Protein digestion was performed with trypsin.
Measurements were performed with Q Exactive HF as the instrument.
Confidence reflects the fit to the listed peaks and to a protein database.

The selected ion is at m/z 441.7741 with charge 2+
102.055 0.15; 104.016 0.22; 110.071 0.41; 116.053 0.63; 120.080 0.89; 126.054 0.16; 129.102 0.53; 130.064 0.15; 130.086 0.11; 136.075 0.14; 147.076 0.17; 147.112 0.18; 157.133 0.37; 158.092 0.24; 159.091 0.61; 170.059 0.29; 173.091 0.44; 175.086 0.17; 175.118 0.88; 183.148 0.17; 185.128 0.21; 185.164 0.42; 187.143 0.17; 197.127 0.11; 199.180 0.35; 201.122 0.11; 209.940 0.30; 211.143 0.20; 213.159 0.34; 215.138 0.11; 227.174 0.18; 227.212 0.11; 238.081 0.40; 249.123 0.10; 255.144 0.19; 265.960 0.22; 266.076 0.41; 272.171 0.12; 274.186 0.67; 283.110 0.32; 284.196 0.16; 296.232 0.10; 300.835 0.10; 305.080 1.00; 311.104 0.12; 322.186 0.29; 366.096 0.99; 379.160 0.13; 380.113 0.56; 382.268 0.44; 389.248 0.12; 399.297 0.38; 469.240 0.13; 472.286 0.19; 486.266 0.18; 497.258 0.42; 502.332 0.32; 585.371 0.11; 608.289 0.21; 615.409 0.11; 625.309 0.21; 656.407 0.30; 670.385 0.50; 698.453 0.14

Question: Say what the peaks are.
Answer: {"y1-NH3": 158.092, "y1": 175.118, "a2": 185.164, "b2": 213.159, "y2": 274.186, "b3": 284.196, "y4-NH3": 469.240, "y4": 486.266, "y6": 670.385}

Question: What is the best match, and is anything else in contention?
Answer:
1) VLALPDVR | 95%